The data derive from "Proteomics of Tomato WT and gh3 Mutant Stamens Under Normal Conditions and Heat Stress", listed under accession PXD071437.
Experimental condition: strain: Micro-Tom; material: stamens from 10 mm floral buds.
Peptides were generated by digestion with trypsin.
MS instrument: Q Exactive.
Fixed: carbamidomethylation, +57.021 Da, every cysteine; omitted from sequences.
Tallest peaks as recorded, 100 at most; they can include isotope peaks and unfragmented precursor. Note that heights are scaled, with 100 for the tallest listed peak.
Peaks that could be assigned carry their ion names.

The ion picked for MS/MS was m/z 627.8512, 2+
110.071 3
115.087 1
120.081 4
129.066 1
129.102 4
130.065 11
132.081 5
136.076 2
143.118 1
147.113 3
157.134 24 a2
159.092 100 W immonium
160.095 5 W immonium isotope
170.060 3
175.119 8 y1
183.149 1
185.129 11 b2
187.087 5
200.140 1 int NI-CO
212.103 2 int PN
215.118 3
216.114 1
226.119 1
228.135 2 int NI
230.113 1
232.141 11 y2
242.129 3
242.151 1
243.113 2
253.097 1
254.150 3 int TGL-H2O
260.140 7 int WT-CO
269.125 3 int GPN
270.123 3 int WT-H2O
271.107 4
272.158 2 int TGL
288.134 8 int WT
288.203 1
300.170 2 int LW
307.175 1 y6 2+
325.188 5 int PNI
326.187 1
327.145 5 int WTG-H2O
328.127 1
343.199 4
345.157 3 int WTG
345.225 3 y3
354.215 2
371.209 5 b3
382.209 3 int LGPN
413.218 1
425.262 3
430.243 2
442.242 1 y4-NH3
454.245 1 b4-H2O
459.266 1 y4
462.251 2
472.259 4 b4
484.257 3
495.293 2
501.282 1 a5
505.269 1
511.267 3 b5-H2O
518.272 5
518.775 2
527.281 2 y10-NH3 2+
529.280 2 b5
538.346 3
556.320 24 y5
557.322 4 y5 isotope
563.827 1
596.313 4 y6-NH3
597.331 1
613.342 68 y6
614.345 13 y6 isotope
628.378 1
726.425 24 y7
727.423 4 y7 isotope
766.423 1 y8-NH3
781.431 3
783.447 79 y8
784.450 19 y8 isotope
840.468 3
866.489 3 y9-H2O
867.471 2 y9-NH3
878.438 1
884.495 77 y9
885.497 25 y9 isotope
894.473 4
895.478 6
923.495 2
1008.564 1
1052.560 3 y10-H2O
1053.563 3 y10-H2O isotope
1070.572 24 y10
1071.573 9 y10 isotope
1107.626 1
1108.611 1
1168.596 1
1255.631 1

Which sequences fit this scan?
ALWTGLGPNIGR
Assignment confidence: firm
Probably mixed in: GALGTLNSCLNNELHLR (3+, m/z 627.99): 129.07 b2, 242.15 b3, 288.20 y2, 425.26 y3, 538.35 y4, 781.43 y6, 895.48 y7, 1008.56 y8, 1168.60 y9